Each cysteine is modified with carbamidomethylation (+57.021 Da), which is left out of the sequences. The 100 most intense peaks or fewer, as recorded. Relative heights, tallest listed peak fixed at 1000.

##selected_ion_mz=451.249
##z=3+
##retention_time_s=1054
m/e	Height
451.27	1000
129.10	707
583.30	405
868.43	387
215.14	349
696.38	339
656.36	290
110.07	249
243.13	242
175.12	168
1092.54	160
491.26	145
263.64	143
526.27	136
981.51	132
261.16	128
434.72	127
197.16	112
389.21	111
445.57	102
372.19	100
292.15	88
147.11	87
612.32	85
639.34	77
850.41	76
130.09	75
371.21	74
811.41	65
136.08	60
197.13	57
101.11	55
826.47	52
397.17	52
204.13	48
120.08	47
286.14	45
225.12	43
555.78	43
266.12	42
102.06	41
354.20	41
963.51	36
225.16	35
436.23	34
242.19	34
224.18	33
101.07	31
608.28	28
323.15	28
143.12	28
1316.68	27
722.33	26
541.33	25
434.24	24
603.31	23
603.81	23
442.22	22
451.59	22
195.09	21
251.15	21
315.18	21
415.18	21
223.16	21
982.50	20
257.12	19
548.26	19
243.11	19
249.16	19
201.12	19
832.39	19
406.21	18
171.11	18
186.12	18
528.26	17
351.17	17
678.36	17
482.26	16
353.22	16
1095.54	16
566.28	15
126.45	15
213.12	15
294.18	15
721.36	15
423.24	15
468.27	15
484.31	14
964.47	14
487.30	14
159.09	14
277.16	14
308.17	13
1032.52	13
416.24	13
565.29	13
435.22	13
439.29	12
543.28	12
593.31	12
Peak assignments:
129.10 y1-18
583.30 y6
868.43 y9
215.14 int. LE-28
696.38 y7
656.36 b6
110.07 immonium H
243.13 int. LE
1092.54 y11-18
491.26 y10^2+
263.64 y5^2+
526.27 y5
981.51 y10
261.16 y3
434.72 y9^2+
389.21 y4
445.57 precursor-17^3+
372.19 y4-17
292.15 y6^2+
147.11 y1
612.32 y12^2+
639.34 b6-17
850.41 y9-18
130.09 y1-17
811.41 y8
101.11 a1
826.47 b8
204.13 y2
286.14 int. IGD
225.12 int. LE-18
555.78 y11^2+
266.12 int. HQ
102.06 immonium E
354.20 b3-17
963.51 b9
225.16 b2-17
436.23 int. LGHQ
242.19 b2
224.18 b2-18
101.07 immonium Q
323.15 int. GHQ
143.12 int. IG-28
541.33 b5
603.31 b12^2+
603.81 y12-17^2+
195.09 int. GH
415.18 int. EIGD
243.11 int. QGG
406.21 y8^2+
171.11 int. IG
186.12 y2-18
353.22 b3-18
484.31 b4
964.47 y10-17
308.17 int. LGH
435.22 y9^2+ iso1
Leading candidate: KLEIGDLGHQGGK
Conf.: very strong, 99%
Not ruled out: none found
Intensity explained: 72%
Bond coverage: 12 of 12
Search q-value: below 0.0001
Protein: 3'-5' exonuclease domain-containing protein (SMACR_02615, A0A8S9A3N0)
Protein's organism: Sordaria macrospora
Order not fixed by the main ion series: none

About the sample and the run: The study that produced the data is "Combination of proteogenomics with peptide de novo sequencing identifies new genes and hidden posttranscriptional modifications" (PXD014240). The biological source of the sample is Sordaria macrospora. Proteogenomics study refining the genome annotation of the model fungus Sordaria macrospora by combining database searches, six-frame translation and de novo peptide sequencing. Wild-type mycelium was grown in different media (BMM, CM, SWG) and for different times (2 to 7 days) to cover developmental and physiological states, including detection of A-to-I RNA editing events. Recorded for this sample: strain: R19027 (wild type); genotype: wild type; genome: PRJNA391581; material: mycelium; time: 7 days; medium: BMM liquid medium; method: trypsin digestion, pH 8. The sample was digested using trypsin.